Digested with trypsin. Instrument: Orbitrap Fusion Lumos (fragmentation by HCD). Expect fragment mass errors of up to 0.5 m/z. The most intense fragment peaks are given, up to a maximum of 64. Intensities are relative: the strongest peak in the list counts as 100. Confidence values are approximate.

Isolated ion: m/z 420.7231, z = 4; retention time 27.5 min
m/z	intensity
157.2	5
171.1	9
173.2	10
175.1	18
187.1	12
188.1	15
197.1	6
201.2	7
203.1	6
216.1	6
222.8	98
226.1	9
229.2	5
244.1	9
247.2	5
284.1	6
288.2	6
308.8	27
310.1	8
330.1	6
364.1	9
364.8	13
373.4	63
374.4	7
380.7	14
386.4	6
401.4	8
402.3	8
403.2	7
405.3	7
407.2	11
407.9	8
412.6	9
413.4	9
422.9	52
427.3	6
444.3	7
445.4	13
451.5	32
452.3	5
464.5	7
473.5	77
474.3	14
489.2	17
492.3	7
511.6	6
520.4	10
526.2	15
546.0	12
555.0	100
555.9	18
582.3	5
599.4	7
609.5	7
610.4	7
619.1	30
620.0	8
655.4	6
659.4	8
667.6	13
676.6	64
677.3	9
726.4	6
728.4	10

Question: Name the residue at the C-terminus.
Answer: R, arginine.

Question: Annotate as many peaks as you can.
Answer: y1 175.1, a2 188.1, b2 216.1, y3^2 or b4^2 222.8, y5^2 308.8, y6^2 373.4, y7^2 422.9, y11^3 451.5, y8^2 473.5, y12^3 489.2, y9^2 555.0, y10^2 or b11^2 619.1, y11^2 676.6, y6-17 728.4

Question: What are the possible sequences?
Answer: NTIDKYTVEGDLRR, probability 99%

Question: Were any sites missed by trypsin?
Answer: 2 in total, after K5 and R13.

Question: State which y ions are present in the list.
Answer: y1, y5, y6, y7, y8, y9, y11 and y12.

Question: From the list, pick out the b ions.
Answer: b2.